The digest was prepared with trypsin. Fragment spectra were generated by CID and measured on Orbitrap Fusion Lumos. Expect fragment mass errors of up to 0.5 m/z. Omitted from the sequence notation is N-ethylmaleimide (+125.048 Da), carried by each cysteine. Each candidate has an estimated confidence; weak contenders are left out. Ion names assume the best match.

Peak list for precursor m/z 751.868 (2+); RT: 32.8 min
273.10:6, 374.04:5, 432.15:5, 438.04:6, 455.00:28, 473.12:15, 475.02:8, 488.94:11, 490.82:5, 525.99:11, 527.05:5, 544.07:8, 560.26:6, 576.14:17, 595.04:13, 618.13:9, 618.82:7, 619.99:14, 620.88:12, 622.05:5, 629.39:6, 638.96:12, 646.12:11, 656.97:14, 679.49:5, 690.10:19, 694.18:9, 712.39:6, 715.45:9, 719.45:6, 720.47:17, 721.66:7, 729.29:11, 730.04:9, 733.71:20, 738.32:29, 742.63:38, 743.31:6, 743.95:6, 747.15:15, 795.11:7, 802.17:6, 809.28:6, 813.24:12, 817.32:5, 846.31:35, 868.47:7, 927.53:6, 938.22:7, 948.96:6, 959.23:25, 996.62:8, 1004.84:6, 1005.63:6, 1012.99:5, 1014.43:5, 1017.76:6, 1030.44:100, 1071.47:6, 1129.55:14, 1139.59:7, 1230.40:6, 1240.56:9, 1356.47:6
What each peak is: 432.15: y3 | 488.94: y4 | 576.14: y5 | 690.10: y6 | 747.15: y7 | 846.31: y8 | 959.23: y9 | 1030.44: y10 | 1129.55: y11 | 1230.40: y12 | 273.10: b3 | 374.04: b4 | 473.12: b5 | 544.07: b6 | 656.97: b7 | 813.24: b9 | 927.53: b10 | 1014.43: b11 | 1071.47: b12 | 1356.47: b14 | 729.29: y7-H2O | 455.00: b5-H2O | 525.99: b6-H2O | 738.32: b8-H2O | 742.63: precursor-H2O²⁺
Ranked matches: {"SGQTVALVGNSGCGK": "99%"}
Modifications: only the fixed ones
Monoisotopic mass: 1501.7195 Da
Intensity explained: 59%
Bond coverage: 11 of 14
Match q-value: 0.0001
Stretches of unproven order: S1-Q3, C13-G14